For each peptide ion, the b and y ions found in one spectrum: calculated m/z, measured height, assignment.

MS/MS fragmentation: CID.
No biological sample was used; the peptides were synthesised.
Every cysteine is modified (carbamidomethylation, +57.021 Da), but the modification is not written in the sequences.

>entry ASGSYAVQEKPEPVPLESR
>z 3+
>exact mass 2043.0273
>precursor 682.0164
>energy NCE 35
196.100 = 1 (y3++)
216.098 = 1 (b3)
262.151 = 8 (y2)
301.169 = 15 (y5++)
303.130 = 5 (b4)
350.703 = 1 (y6++)
391.194 = 3 (y3)
399.229 = 11 (y7++)
466.193 = 8 (b5)
504.278 = 4 (y4)
511.251 = 3 (b10++)
512.277 = 49 (y9++)
537.230 = 10 (b6)
559.777 = 3 (b11++)
576.325 = 29 (y10++)
601.330 = 67 (y5)
624.299 = 18 (b12++)
636.299 = 20 (b7)
640.846 = 28 (y11++)
672.825 = 18 (b13++)
700.399 = 4 (y6)
704.875 = 55 (y12++)
722.359 = 18 (b14++)
754.409 = 80 (y13++)
764.357 = 9 (b8)
789.928 = 100 (y14++)
797.452 = 45 (y7)
827.428 = 3 (b16++)
871.460 = 70 (y15++)
891.949 = 4 (b17++)
893.400 = 14 (b9)
914.976 = 24 (y16++)
926.494 = 4 (y8)
935.465 = 5 (b18++)
943.486 = 74 (y17++)
987.002 = 7 (y18++)
1021.495 = 22 (b10)
1023.547 = 23 (y9)
1118.548 = 1 (b11)
1151.642 = 1 (y10)
1247.590 = 7 (b12)
1280.684 = 1 (y11)
1344.643 = 1 (b13)
1408.743 = 1 (y12)
1443.711 = 4 (b14)

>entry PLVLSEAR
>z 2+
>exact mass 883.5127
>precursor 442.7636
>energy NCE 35
175.119 = 1 (y1)
211.144 = 47 (b2)
246.156 = 18 (y2)
288.161 = 1 (y5++)
310.213 = 30 (b3)
337.695 = 1 (y6++)
375.199 = 6 (y3)
394.237 = 1 (y7++)
423.297 = 13 (b4)
462.231 = 34 (y4)
510.329 = 3 (b5)
575.315 = 59 (y5)
639.371 = 5 (b6)
674.383 = 100 (y6)
710.408 = 1 (b7)
787.467 = 10 (y7)

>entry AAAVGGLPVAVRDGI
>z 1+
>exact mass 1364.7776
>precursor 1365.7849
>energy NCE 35
427.230 = 1 (b6)
460.251 = 1 (y4)
540.314 = 4 (b7)
559.320 = 2 (y5)
630.357 = 4 (y6)
637.367 = 2 (b8)
729.425 = 1 (y7)
736.435 = 4 (b9)
807.472 = 3 (b10)
826.478 = 14 (y8)
906.541 = 2 (b11)
939.562 = 5 (y9)
996.584 = 10 (y10)
1053.605 = 9 (y11)
1062.642 = 21 (b12)
1152.674 = 4 (y12)
1177.669 = 100 (b13)
1223.711 = 8 (y13)
1234.690 = 14 (b14)
1294.748 = 3 (y14)

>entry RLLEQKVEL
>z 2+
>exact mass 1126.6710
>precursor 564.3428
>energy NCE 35
261.145 = 6 (y2)
270.192 = 2 (b2)
320.692 = 1 (b5++)
360.213 = 5 (y3)
383.277 = 14 (b3)
384.740 = 6 (b6++)
434.274 = 79 (b7++)
486.292 = 2 (y8++)
488.308 = 8 (y4)
498.795 = 100 (b8++)
512.319 = 40 (b4)
616.366 = 10 (y5)
640.378 = 40 (b5)
745.409 = 2 (y6)
768.473 = 66 (b6)
858.493 = 1 (y7)
867.541 = 65 (b7)
971.577 = 2 (y8)
996.584 = 1 (b8)

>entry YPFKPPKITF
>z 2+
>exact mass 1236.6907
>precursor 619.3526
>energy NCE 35
261.123 = 12 (b2)
267.134 = 17 (y2)
303.186 = 1 (y5++)
317.173 = 1 (b5++)
351.713 = 1 (y6++)
365.700 = 1 (b6++)
380.218 = 2 (y3)
408.192 = 16 (b3)
415.760 = 2 (y7++)
429.747 = 3 (b7++)
486.289 = 18 (b8++)
489.295 = 4 (y8++)
508.313 = 1 (y4)
536.287 = 70 (b4)
536.813 = 70 (b9++)
537.821 = 63 (y9++)
605.366 = 4 (y5)
633.340 = 1 (b5)
702.419 = 100 (y6)
730.392 = 1 (b6)
830.513 = 18 (y7)
858.487 = 10 (b7)
971.571 = 19 (b8)
977.582 = 19 (y8)
1072.619 = 3 (b9)
1074.635 = 2 (y9)

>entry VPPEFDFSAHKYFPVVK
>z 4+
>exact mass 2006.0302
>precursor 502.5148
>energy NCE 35
147.113 = 4 (y1)
173.128 = 6 (y3++)
197.128 = 87 (b2)
221.655 = 11 (y4++)
246.181 = 12 (y2)
294.181 = 6 (b3)
295.189 = 4 (y5++)
345.250 = 11 (y3)
363.547 = 6 (y9+++)
376.721 = 7 (y6++)
392.557 = 18 (y10+++)
419.208 = 1 (b11+++)
423.224 = 37 (b4)
440.768 = 15 (y7++)
473.563 = 100 (b12+++)
479.922 = 52 (y12+++)
509.298 = 18 (y8++)
522.586 = 33 (b13+++)
528.945 = 11 (y13+++)
544.816 = 35 (y9++)
570.292 = 20 (b5)
587.959 = 84 (b15+++)
588.332 = 84 (y10++)
589.371 = 82 (y5)
620.982 = 11 (b16+++)
628.309 = 14 (b11++)
661.866 = 87 (y11++)
685.319 = 81 (b6)
709.841 = 10 (b12++)
719.380 = 44 (y12++)
752.434 = 16 (y6)
783.375 = 15 (b13++)
792.914 = 75 (y13++)
832.388 = 22 (b7)
857.435 = 21 (y14++)
880.529 = 4 (y7)
881.435 = 11 (b15++)
1175.657 = 1 (y10)

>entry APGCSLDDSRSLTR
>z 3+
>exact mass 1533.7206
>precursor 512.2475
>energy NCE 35
169.097 = 2 (b2)
175.119 = 1 (y1)
226.119 = 1 (b3)
276.167 = 1 (y2)
316.696 = 1 (y5++)
360.212 = 100 (y6++)
386.149 = 2 (b4)
389.251 = 1 (y3)
417.725 = 13 (y7++)
473.181 = 1 (b5)
475.239 = 4 (y8++)
476.283 = 3 (y4)
530.230 = 1 (b10++)
531.781 = 3 (y9++)
573.746 = 1 (b11++)
575.297 = 21 (y10++)
586.265 = 1 (b6)
630.288 = 5 (b12++)
632.384 = 1 (y5)
655.312 = 7 (y11++)
680.812 = 1 (b13++)
683.823 = 69 (y12++)
701.292 = 4 (b7)
719.416 = 1 (y6)
732.349 = 7 (y13++)
816.319 = 31 (b8)
834.443 = 1 (y7)
903.351 = 1 (b9)

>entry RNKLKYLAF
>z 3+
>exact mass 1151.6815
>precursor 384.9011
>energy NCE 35
136.079 = 1 (b2++)
166.086 = 23 (y1)
200.127 = 1 (b3++)
237.123 = 3 (y2)
256.669 = 2 (b4++)
271.151 = 1 (b2)
320.716 = 16 (b5++)
350.207 = 1 (y3)
377.729 = 1 (y6++)
399.246 = 2 (b3)
402.248 = 1 (b6++)
458.790 = 13 (b7++)
494.309 = 100 (b8++)
498.797 = 1 (y8++)
512.330 = 1 (b4)
513.271 = 1 (y4)
640.425 = 1 (b5)
641.366 = 1 (y5)
754.450 = 1 (y6)
803.489 = 1 (b6)
916.573 = 1 (b7)

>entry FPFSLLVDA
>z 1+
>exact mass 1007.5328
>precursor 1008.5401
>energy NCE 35
304.150 = 1 (y3)
392.197 = 5 (b3)
417.234 = 1 (y4)
479.229 = 3 (b4)
530.318 = 5 (y5)
592.313 = 15 (b5)
617.350 = 1 (y6)
705.397 = 60 (b6)
764.419 = 1 (y7)
804.465 = 86 (b7)
861.472 = 1 (y8)
919.492 = 100 (b8)

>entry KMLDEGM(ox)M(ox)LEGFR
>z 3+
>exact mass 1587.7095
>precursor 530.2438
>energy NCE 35
175.119 = 5 (y1)
187.117 = 1 (b3++)
244.631 = 1 (b4++)
254.629 = 1 (y4++)
260.143 = 3 (b2)
309.152 = 1 (b5++)
311.171 = 6 (y5++)
322.187 = 4 (y2)
337.663 = 1 (b6++)
373.227 = 12 (b3)
379.209 = 70 (y3)
384.689 = 30 (y6++)
411.180 = 17 (b7++)
458.207 = 9 (y7++)
484.698 = 43 (b8++)
486.717 = 25 (y8++)
488.254 = 17 (b4)
508.251 = 100 (y4)
541.240 = 23 (b9++)
551.239 = 6 (y9++)
605.761 = 47 (b10++)
608.752 = 23 (y10++)
617.296 = 12 (b5)
621.336 = 40 (y5)
634.272 = 5 (b11++)
665.294 = 12 (y11++)
674.318 = 11 (b6)
707.806 = 4 (b12++)
730.815 = 3 (y12++)
768.371 = 21 (y6)
821.353 = 20 (b7)
915.406 = 1 (y7)
968.389 = 12 (b8)
972.428 = 1 (y8)
1081.473 = 2 (b9)
1101.470 = 1 (y9)
1210.515 = 1 (b10)
1267.537 = 1 (b11)

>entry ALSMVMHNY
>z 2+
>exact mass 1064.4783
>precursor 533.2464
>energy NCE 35
182.081 = 18 (y1)
185.128 = 20 (b2)
272.160 = 11 (b3)
296.124 = 7 (y2)
332.150 = 1 (y5++)
397.670 = 2 (y6++)
403.201 = 5 (b4)
433.183 = 70 (y3)
441.186 = 30 (y7++)
442.710 = 42 (b8++)
497.728 = 5 (y8++)
502.269 = 45 (b5)
564.224 = 53 (y4)
633.310 = 12 (b6)
663.292 = 39 (y5)
770.369 = 12 (b7)
794.332 = 18 (y6)
881.364 = 100 (y7)
884.412 = 16 (b8)
994.448 = 1 (y8)

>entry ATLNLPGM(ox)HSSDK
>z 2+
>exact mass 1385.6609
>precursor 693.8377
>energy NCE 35
262.140 = 1 (y2)
286.176 = 1 (b3)
349.172 = 2 (y3)
389.163 = 1 (y7++)
400.219 = 5 (b4)
436.204 = 4 (y4)
437.690 = 3 (y8++)
476.239 = 2 (b9++)
494.232 = 2 (y9++)
513.303 = 31 (b5)
551.253 = 11 (y10++)
563.271 = 1 (b11++)
573.263 = 6 (y5)
607.795 = 17 (y11++)
610.356 = 2 (b6)
658.319 = 4 (y12++)
667.377 = 3 (b7)
720.298 = 1 (y6)
777.320 = 3 (y7)
814.413 = 1 (b8)
874.372 = 100 (y8)
951.472 = 2 (b9)
987.456 = 9 (y9)
1038.504 = 3 (b10)
1101.499 = 6 (y10)
1125.536 = 1 (b11)
1214.583 = 1 (y11)
1240.563 = 3 (b12)

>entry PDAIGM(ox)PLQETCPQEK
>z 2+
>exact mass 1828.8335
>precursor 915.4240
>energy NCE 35
276.155 = 1 (y2)
284.124 = 7 (b3)
397.208 = 7 (b4)
404.214 = 1 (y3)
454.230 = 2 (b5)
501.267 = 30 (y4)
510.227 = 1 (y8++)
601.265 = 19 (b6)
661.297 = 10 (y5)
688.813 = 2 (y11++)
698.318 = 2 (b7)
717.324 = 1 (y12++)
762.345 = 16 (y6)
773.866 = 2 (y13++)
811.402 = 5 (b8)
891.388 = 20 (y7)
939.460 = 5 (b9)
1019.446 = 11 (y8)
1068.503 = 7 (b10)
1132.530 = 2 (y9)
1169.551 = 4 (b11)
1229.583 = 100 (y10)
1329.581 = 13 (b12)
1376.618 = 7 (y11)
1426.634 = 1 (b13)
1433.640 = 29 (y12)
1546.724 = 3 (y13)
1554.693 = 2 (b14)
1617.761 = 1 (y14)
1683.735 = 4 (b15)
1732.788 = 1 (y15)

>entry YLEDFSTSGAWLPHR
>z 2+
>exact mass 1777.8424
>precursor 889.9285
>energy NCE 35
277.155 = 3 (b2)
312.178 = 2 (y2)
406.197 = 2 (b3)
409.231 = 100 (y3)
462.246 = 1 (y8++)
512.770 = 1 (y9++)
521.224 = 9 (b4)
522.315 = 46 (y4)
556.286 = 1 (y10++)
629.820 = 8 (y11++)
668.293 = 8 (b5)
687.333 = 9 (y12++)
708.394 = 35 (y5)
751.855 = 23 (y13++)
755.325 = 5 (b6)
779.431 = 12 (y6)
808.397 = 7 (y14++)
836.453 = 48 (y7)
856.372 = 4 (b7)
923.485 = 30 (y8)
943.404 = 5 (b8)
1000.426 = 3 (b9)
1024.532 = 26 (y9)
1071.463 = 10 (b10)
1111.564 = 50 (y10)
1257.542 = 19 (b11)
1258.633 = 32 (y11)
1370.626 = 42 (b12)
1373.660 = 9 (y12)
1467.679 = 1 (b13)
1502.702 = 6 (y13)
1604.738 = 9 (b14)
1615.786 = 1 (y14)